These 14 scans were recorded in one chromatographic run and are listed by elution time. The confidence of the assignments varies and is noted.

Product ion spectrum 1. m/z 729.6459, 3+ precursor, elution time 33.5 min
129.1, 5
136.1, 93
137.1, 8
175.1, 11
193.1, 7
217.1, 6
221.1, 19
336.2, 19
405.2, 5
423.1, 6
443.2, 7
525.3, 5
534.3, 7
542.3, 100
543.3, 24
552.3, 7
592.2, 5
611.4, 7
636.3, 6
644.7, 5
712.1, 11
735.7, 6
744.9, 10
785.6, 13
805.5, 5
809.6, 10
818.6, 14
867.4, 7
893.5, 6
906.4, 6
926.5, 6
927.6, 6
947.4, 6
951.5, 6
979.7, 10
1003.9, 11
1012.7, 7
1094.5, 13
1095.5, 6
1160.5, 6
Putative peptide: YGDSEFTVQSTTGHC[+31.9898]VHMR [very weak, 35%]
Neutral mass: 2185.916 Da
Fragment ions: 136.1 -> immonium Y, 175.1 -> y1, 193.1 -> a2, 221.1 -> b2, 336.2 -> b3, 405.2 -> b4-H2O, 423.1 -> b4, 443.2 -> y3, 525.3 -> y4-NH3, 534.3 -> b5-H2O, 542.3 -> y4, 543.3 -> y4 M+1, 552.3 -> b5, 644.7 -> y11 2+, 744.9 -> y13 2+, 809.6 -> y14-H2O 2+, 818.6 -> y14 2+, 926.5 -> y16 2+, 1003.9 -> y18-NH3 2+ or y18-H2O 2+, 1012.7 -> y18 2+, 1160.5 -> y10

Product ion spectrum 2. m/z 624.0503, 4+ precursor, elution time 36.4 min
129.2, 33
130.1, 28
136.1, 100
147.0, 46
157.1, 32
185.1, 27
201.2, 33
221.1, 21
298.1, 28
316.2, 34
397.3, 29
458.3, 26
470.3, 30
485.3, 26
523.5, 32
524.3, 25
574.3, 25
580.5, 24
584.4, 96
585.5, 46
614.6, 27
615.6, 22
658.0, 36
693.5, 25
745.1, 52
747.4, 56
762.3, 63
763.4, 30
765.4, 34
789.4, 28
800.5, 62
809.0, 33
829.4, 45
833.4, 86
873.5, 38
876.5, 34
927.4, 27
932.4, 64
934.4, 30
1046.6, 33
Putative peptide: RLTVNYEQCASGVHGPEGFHYK as its M+1 isotope [strong, 90%]
Neutral mass: 2492.172 Da (M+1 peak)
Fragment ions: 129.2 -> a1 or y1-H2O, 136.1 -> immonium Y, 147.0 -> y1, 298.1 -> y4 2+, 470.3 -> b4, 584.4 -> b5, 585.5 -> b5 M+1, 614.6 -> y11 2+ or b17 3+, 658.0 -> y12 2+, 693.5 -> y13 2+, 745.1 -> y14 2+, 747.4 -> b6, 809.0 -> y15 2+, 873.5 -> y16 2+, 876.5 -> b7, 934.4 -> y8

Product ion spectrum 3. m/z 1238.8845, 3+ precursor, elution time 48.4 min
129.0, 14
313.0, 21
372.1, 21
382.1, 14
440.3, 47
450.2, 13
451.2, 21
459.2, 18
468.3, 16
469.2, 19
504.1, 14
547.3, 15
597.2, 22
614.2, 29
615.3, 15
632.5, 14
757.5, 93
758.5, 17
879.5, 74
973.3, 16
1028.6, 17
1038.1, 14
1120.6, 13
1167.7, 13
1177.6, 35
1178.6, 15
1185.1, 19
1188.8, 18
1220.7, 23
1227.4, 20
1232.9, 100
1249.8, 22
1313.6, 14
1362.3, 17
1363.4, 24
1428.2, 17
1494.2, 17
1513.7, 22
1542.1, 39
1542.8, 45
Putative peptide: QGSGSSQPMEVQEGYGFGSGDDPYSSAEPHVSGVKR as its M+1 isotope [moderate, 75%]; or QGSGSSQPMEVQ[Deamidated]EGYGFGSGDDPYSSAEPHVSGVKR [very weak, 10%]
Either deamidation, or the instrument picked a heavier isotope.
Neutral mass: 3713.632 Da (M+1 peak)
Fragment ions (first sequence): 313.0 -> b4-NH3, 440.3 -> y8 2+, 459.2 -> y4, 504.1 -> b6, 614.2 -> b7-H2O, 615.3 -> b7-H2O M+1, 757.5 -> y14 2+, 879.5 -> y8, 973.3 -> y19 2+, 1185.1 -> y23 2+, 1232.9 -> parent-H2O 3+, 1249.8 -> y24 2+, 1313.6 -> y25 2+, 1363.4 -> y26 2+, 1513.7 -> y14, 1542.1 -> y29 2+

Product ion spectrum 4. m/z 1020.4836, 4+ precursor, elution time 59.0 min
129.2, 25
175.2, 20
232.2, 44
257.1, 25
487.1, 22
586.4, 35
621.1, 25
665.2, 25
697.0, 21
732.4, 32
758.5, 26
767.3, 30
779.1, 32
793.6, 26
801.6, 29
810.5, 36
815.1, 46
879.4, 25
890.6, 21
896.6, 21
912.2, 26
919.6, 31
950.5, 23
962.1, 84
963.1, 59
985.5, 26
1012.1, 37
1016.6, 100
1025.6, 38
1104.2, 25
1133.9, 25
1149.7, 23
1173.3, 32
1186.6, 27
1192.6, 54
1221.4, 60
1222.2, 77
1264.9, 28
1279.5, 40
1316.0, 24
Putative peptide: QQTFPHYEASSATTSPFFKPPAQHLNGSAAFNGVDDGR as its M+1 isotope [strong, 90%]
Neutral mass: 4077.905 Da (M+1 peak)
Fragment ions: 129.2 -> b2 2+, 175.2 -> y1, 232.2 -> y2, 257.1 -> b2, 487.1 -> b4-H2O, 697.0 -> y14 2+, 732.4 -> y7, 815.1 -> y23 3+, 879.4 -> y8, 896.6 -> b24 3+, 950.5 -> y9, 962.1 -> y19 2+, 1016.6 -> y30 3+, 1173.3 -> y22 2+, 1221.4 -> y23 2+, 1279.5 -> y13, 1316.0 -> y25 2+

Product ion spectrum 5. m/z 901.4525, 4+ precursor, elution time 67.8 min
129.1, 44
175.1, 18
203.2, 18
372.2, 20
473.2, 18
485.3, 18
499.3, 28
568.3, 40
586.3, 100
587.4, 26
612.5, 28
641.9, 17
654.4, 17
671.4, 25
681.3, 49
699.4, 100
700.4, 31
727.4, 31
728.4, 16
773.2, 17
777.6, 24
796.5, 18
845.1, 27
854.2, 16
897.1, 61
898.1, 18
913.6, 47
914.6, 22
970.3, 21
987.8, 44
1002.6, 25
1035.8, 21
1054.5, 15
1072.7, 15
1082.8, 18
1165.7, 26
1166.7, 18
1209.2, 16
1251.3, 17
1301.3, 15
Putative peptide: GNSVGVKPDAEMSPYMLHTTLGNEAFKDIPVQR as its M+1 isotope [strong, 90%]
Neutral mass: 3601.781 Da (M+1 peak)
Fragment ions: 175.1 -> y1, 499.3 -> y4, 612.5 -> y5, 727.4 -> y6, 728.4 -> y6 M+1, 777.6 -> y20 3+, 845.1 -> y15 2+, 854.2 -> b9, 897.1 -> parent-H2O 4+, 913.6 -> y16 2+, 970.3 -> y17 2+, 987.8 -> y26 3+, 1002.6 -> y8, 1035.8 -> y18 2+, 1054.5 -> b11, 1165.7 -> y20 2+, 1209.2 -> y21 2+

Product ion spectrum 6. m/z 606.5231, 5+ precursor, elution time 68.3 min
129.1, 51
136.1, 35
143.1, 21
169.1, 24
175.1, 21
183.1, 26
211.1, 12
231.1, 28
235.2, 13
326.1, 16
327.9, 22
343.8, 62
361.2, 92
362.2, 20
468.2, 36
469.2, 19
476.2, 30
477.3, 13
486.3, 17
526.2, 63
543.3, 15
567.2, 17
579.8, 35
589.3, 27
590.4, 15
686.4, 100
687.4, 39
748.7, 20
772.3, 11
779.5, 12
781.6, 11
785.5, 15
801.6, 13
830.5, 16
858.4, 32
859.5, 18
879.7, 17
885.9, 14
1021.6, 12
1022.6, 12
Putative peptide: GYKHPVLLLHPLGGWTKDDDVPLDWR as its M+1 isotope [strong, 90%]
Neutral mass: 3027.579 Da (M+1 peak)
Fragment ions: 136.1 -> immonium Y, 175.1 -> y1, 343.8 -> y5 2+, 361.2 -> y2, 362.2 -> y2 M+1, 468.2 -> b4-H2O, 476.2 -> y3, 477.3 -> y3 M+1, 486.3 -> b4, 579.8 -> b10 2+, 589.3 -> y4, 686.4 -> y5, 687.4 -> y5 M+1, 748.7 -> b20 3+, 781.6 -> b21 3+, 785.5 -> y6, 830.5 -> y14 2+, 885.9 -> b16 2+, 1021.6 -> b9

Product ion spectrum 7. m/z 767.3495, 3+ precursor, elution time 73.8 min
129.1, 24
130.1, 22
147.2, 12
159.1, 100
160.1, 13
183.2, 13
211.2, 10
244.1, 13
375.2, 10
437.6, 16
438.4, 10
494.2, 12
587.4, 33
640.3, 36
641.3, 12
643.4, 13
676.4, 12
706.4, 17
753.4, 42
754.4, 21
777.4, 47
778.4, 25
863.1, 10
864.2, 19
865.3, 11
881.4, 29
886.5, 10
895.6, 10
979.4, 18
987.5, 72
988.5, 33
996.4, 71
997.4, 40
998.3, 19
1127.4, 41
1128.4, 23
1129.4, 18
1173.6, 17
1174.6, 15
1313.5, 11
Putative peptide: TPLQHEAPLWMDQLCT[-18.0106]GCM[+15.9949]K [very weak, 35%]
Neutral mass: 2299.027 Da
Fragment ions: 129.1 -> y1-H2O, 147.2 -> y1, 159.1 -> immonium W, 437.6 -> b8 2+, 494.2 -> b9 2+, 587.4 -> b10 2+, 640.3 -> y6, 641.3 -> y6 M+1, 706.4 -> b6, 753.4 -> y7, 754.4 -> y7 M+1, 777.4 -> b7, 778.4 -> b7 M+1, 881.4 -> y8, 979.4 -> y9-NH3, 987.5 -> b9, 988.5 -> b9 M+1, 996.4 -> y9, 997.4 -> y9 M+1, 1127.4 -> y10, 1128.4 -> y10 M+1, 1173.6 -> b10, 1174.6 -> b10 M+1, 1313.5 -> y11

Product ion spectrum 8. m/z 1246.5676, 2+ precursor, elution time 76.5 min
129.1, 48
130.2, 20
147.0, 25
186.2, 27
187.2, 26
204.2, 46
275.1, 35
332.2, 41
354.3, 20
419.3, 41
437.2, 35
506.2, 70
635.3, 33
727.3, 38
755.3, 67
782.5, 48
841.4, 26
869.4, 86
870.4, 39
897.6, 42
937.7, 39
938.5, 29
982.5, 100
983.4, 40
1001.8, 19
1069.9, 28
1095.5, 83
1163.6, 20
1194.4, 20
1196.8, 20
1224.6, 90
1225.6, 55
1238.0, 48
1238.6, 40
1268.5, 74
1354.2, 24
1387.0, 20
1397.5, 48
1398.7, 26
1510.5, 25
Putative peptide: E[Dehydrated]IETYHNLLEGGQEDFESSGAGK [weak, 45%]; or EIE[Dehydrated]TYHNLLEGGQEDFESSGAGK [weak, 40%]
The fragments leave the site open.
Neutral mass: 2491.121 Da
Fragment ions (first sequence): 129.1 -> y1-H2O, 147.0 -> y1, 186.2 -> y2-H2O, 204.2 -> y2, 275.1 -> y3, 332.2 -> y4, 354.3 -> b3, 419.3 -> y5, 437.2 -> b4-H2O, 506.2 -> y6, 635.3 -> y7, 727.3 -> a6, 755.3 -> b6, 782.5 -> y8, 841.4 -> a7, 869.4 -> b7, 870.4 -> b7 M+1, 897.6 -> y9, 982.5 -> b8, 983.4 -> b8 M+1, 1069.9 -> y20 2+, 1095.5 -> b9, 1194.4 -> y12-NH3, 1224.6 -> b10, 1225.6 -> b10 M+1, 1238.0 -> parent-H2O 2+, 1268.5 -> y13, 1397.5 -> y14, 1510.5 -> y15

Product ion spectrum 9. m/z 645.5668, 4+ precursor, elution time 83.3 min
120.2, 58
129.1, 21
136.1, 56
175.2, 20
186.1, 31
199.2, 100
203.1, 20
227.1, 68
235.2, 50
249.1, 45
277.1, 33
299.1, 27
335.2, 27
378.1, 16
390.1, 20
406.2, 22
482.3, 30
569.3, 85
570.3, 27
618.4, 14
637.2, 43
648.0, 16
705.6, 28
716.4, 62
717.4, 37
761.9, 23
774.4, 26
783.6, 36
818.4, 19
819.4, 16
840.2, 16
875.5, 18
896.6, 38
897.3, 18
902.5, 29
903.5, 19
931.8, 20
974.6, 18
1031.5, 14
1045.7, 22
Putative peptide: ILYVDLDLHHGDGVEDAFSFTSK as its M+1 isotope [very strong, 99%]
Neutral mass: 2578.238 Da (M+1 peak)
Fragment ions: 120.2 -> immonium F, 129.1 -> y1-H2O, 136.1 -> immonium Y, 199.2 -> a2, 227.1 -> b2, 335.2 -> y3, 390.1 -> b3, 482.3 -> y4, 569.3 -> y5, 570.3 -> y5 M+1, 716.4 -> y6, 774.4 -> b14 2+, 896.6 -> b16 2+, 902.5 -> y8, 903.5 -> y8 M+1, 931.8 -> b17 2+ or y17 2+, 1031.5 -> y9, 1045.7 -> y19 2+

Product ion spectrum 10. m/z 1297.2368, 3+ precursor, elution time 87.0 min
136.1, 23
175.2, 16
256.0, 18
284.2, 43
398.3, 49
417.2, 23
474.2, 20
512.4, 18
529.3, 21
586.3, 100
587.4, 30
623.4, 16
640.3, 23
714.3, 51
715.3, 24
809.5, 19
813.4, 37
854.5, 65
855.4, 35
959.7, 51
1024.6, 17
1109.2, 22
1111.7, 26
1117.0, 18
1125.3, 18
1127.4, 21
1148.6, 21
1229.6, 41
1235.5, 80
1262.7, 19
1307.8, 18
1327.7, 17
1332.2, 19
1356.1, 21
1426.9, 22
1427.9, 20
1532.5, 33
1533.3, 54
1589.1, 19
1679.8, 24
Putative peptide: DAPWNNQPDAAWNSQFEGPWNSQHEQPPWGGGQR as its M+1 isotope [weak, 40%]; or DAPWNNQPDAAWNSQFEGPWN[Deamidated]SQHEQPPWGGGQR [very weak, 20%]; or DAPWNNQPDAAWNSQFEGPWNSQ[Deamidated]HEQPPWGGGQR [very weak, 15%]; or DAPWNNQPDAAWN[Deamidated]SQFEGPWNSQHEQPPWGGGQR [very weak, 5%]
Neutral mass: 3888.689 Da (M+1 peak)
Fragment ions (first sequence): 175.2 -> y1, 284.2 -> b3, 417.2 -> y4, 474.2 -> y5, 640.3 -> y17 3+, 809.5 -> b7-NH3, 854.5 -> y8, 855.4 -> y8 M+1, 959.7 -> y17 2+, 1111.7 -> y10, 1532.5 -> y27 2+

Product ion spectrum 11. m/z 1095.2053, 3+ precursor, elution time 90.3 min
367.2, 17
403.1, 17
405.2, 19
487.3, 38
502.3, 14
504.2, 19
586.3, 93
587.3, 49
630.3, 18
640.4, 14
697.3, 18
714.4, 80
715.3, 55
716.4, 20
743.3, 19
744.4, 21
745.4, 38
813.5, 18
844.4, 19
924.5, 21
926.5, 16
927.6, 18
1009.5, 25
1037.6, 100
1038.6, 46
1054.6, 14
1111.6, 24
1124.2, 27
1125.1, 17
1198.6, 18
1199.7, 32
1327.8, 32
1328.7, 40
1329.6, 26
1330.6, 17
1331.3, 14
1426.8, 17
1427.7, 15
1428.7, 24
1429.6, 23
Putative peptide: RVVLGDGVQLPPGDYSTTPGGTLFS[Phospho]TTPGGTR [weak, 40%]; or RVVLGDGVQLPPGDYSTTPGGTLFSTT[Phospho]PGGTR [very weak, 25%]; or RVVLGDGVQLPPGDYSTTPGGTLFST[Phospho]TPGGTR [very weak, 10%]; or RVVLGDGVQLPPGDYSTTPGGT[Phospho]LFSTTPGGTR [very weak, 5%]
The fragments leave the site open.
Neutral mass: 3282.594 Da
Fragment ions (first sequence): 487.3 -> y5, 502.3 -> y9 2+, 640.4 -> b6, 697.3 -> b7, 924.5 -> b9, 1037.6 -> b10, 1038.6 -> b10 M+1, 1124.2 -> y22 2+, 1331.3 -> y27-H3PO4 2+ or y13, 1428.7 -> y14, 1429.6 -> y14 M+1

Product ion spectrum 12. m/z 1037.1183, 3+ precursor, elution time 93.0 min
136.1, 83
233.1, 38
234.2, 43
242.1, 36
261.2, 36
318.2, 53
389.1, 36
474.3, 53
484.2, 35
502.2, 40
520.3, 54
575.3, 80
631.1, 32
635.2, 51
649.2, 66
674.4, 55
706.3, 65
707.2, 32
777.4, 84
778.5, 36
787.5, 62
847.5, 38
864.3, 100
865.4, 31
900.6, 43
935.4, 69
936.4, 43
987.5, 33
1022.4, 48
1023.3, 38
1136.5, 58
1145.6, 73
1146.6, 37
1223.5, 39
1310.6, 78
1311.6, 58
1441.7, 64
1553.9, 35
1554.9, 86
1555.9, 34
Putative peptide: GSDELFSTCVTNGPFIMSSNSASAAN[+0.9840]GNDSK [strong, 90%]
Neutral mass: 3108.333 Da
Fragment ions: 234.2 -> y2, 242.1 -> b3-H2O, 318.2 -> y6 2+, 389.1 -> b4, 484.2 -> b5-H2O, 502.2 -> b5, 520.3 -> y5, 635.2 -> y6, 649.2 -> b6, 706.3 -> y7, 707.2 -> y7 M+1, 777.4 -> y8, 864.3 -> y9, 865.4 -> y9 M+1, 900.6 -> b17 2+, 935.4 -> y10, 936.4 -> y10 M+1, 987.5 -> b19 2+, 1022.4 -> y11, 1023.3 -> y11 M+1, 1136.5 -> y12, 1223.5 -> y13, 1310.6 -> y14, 1441.7 -> y15

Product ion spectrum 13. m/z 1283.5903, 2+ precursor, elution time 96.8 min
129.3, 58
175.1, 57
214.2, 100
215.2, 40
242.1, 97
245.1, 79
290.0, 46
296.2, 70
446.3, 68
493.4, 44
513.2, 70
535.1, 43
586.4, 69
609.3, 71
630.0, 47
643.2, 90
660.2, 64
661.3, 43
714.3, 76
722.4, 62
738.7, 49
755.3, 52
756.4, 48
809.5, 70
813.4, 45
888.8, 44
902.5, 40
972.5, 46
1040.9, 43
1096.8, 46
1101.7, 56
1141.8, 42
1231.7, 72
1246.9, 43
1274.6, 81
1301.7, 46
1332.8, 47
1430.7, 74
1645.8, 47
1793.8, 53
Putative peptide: QIACDELFTNEAEEYSLYEAVK as its M+1 isotope [strong, 90%]
Neutral mass: 2565.166 Da (M+1 peak)
Fragment ions: 214.2 -> a2, 242.1 -> b2, 296.2 -> b3-NH3, 446.3 -> y4, 513.2 -> b5-H2O, 609.3 -> y5, 643.2 -> b6-NH3, 660.2 -> b6, 722.4 -> y6, 755.3 -> b7-H2O, 809.5 -> y7, 902.5 -> b8-H2O, 972.5 -> y8, 1101.7 -> y9, 1274.6 -> parent-H2O 2+, 1301.7 -> y11, 1430.7 -> y12, 1645.8 -> y14

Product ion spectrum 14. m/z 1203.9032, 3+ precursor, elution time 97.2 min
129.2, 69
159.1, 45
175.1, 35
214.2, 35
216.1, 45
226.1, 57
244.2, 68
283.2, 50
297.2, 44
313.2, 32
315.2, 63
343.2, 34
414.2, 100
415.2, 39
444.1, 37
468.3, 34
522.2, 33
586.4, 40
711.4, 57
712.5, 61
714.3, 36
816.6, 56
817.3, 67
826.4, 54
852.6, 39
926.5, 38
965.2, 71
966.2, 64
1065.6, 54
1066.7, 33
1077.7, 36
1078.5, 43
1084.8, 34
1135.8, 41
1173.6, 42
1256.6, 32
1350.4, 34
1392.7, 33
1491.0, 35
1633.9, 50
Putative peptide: SVGVGDDPVGESLEN[Deamidated]PQPQAPLGMMTGLDHYIER [very weak, 25%]; or SVGVGDDPVGESLENPQ[Deamidated]PQAPLGMMTGLDHYIER [very weak, 5%]; or SVGVGDDPVGESLENPQPQ[Deamidated]APLGMMTGLDHYIER [very weak, 5%]
The fragments leave the site open.
Neutral mass: 3608.688 Da
Fragment ions (first sequence): 159.1 -> a2, 175.1 -> y1, 216.1 -> a3, 226.1 -> b3-H2O, 244.2 -> b3, 343.2 -> b4, 826.4 -> b9, 852.6 -> y15 2+, 965.2 -> y17 2+, 1077.7 -> y19 2+, 1256.6 -> y22 2+, 1392.7 -> y25 2+, 1491.0 -> y27 2+

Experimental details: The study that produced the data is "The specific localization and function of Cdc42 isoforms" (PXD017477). Derived from Homo sapiens. GFP-Trap pull-down from transfected HEK cell lysates, on-bead trypsin/LysC digestion, C18 StageTip desalting; nanoLC C18 50 cm, 100 min gradient, Orbitrap Fusion with HCD and ion-trap MS/MS; Sequest HT/Proteome Discoverer search results (.msf). Sample details: strain: HEK; material: cell lysate; extract: GFP-Trap immunoprecipitation, on-bead trypsin/LysC digest; time: 2 days after transfection. Proteins were subjected to digestion with trypsin. For these measurements the instrument was Orbitrap Fusion and fragmentation was done by HCD. Fragment m/z values are accurate only to about 0.5.